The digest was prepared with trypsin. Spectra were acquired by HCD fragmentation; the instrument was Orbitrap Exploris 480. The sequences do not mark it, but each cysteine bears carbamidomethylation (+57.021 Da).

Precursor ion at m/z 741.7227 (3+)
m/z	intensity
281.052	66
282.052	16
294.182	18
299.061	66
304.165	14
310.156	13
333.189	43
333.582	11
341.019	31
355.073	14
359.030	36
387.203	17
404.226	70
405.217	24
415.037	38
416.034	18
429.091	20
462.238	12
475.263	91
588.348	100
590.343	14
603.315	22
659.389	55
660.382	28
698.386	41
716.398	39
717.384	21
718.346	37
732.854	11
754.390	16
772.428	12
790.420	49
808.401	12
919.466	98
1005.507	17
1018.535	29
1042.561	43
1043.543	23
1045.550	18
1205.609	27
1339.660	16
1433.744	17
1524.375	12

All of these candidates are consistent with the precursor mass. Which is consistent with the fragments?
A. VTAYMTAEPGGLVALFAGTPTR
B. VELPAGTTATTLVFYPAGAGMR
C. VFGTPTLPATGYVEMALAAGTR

VFGTPTLPATGYVEMALAAGTR, option C.

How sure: 0.99
Fragment ions: 304.165 -> b3, 333.189 -> y3, 387.203 -> b4-H2O, 404.226 -> y4, 405.217 -> b4, 475.263 -> y5, 588.348 -> y6, 603.315 -> b6, 659.389 -> y7, 698.386 -> b7-H2O, 716.398 -> b7, 754.390 -> y15^2, 772.428 -> y8-H2O, 790.420 -> y8, 919.466 -> y9, 1018.535 -> y10, 1042.561 -> b11, 1205.609 -> b12, 1339.660 -> y13, 1433.744 -> b14